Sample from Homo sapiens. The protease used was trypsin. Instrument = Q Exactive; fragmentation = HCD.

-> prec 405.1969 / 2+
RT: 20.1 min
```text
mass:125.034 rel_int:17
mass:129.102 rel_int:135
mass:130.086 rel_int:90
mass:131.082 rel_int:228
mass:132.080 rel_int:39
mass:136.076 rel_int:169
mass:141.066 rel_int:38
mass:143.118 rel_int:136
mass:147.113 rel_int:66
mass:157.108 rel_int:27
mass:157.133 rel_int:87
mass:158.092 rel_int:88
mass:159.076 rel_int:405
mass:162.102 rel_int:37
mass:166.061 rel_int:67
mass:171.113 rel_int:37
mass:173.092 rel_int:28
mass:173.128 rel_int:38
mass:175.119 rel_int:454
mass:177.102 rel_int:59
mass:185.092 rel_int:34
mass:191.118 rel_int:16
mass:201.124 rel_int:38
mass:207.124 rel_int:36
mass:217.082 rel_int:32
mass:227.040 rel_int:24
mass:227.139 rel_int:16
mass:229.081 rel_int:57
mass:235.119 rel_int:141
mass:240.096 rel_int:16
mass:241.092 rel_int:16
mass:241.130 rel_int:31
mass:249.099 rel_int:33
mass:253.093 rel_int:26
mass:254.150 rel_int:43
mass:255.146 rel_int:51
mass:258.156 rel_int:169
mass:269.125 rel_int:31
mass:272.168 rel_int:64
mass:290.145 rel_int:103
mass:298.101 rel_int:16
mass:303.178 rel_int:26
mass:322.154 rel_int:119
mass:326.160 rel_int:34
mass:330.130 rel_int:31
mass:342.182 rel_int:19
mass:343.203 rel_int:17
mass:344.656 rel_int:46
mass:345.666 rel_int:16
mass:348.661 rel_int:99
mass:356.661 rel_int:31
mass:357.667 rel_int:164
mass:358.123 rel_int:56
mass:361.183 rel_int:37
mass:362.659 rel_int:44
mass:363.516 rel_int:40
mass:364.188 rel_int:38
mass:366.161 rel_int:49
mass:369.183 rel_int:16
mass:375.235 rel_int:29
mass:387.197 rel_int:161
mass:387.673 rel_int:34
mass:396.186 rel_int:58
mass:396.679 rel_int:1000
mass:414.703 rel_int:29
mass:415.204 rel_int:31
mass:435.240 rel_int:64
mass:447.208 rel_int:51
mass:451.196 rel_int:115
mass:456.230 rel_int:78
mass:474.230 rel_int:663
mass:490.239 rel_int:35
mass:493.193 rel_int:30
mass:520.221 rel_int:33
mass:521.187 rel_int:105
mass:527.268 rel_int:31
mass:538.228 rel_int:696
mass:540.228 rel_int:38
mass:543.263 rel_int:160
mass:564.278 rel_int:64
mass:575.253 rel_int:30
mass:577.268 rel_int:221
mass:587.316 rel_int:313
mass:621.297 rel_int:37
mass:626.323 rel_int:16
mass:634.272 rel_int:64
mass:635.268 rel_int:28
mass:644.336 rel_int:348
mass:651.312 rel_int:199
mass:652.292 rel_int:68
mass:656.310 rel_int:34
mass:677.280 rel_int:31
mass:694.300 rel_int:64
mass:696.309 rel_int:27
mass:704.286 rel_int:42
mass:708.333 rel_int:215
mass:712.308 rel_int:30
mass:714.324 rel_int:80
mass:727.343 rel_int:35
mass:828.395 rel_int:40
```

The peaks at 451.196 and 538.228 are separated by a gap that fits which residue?
Gap 87.032: serine (S), residue mass 87.032.

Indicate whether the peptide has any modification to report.
Yes, it has oxidation on M6.

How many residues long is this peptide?
It has 7 residues.

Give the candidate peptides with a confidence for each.
TGLSEM(ox)R
Confidence: very high, 99%
Competing matches: nothing close

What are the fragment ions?
precursor-NH3^2 (396.679), y(4) (538.228), y(4)-CH4SO (474.230), y(1) (175.119), b(2) (159.076), y(6)-CH4SO (644.336), y(5)-CH4SO (587.316), a(2) (131.082), y(6) (708.333), y(5) (651.312), y(2)-CH4SO (258.156), y(3)-CH4SO (387.197), y(2) (322.154), y(3) (451.196), y(1)-NH3 (158.092), precursor-H2O^2 (396.186), b(3)-H2O (254.150), b(2)-H2O (141.066), y(5)^2 (326.160), y(4)-H2O (520.221), b(6) (635.268), y(1)-H2O (157.108), y(6)-H2O^2 (345.666)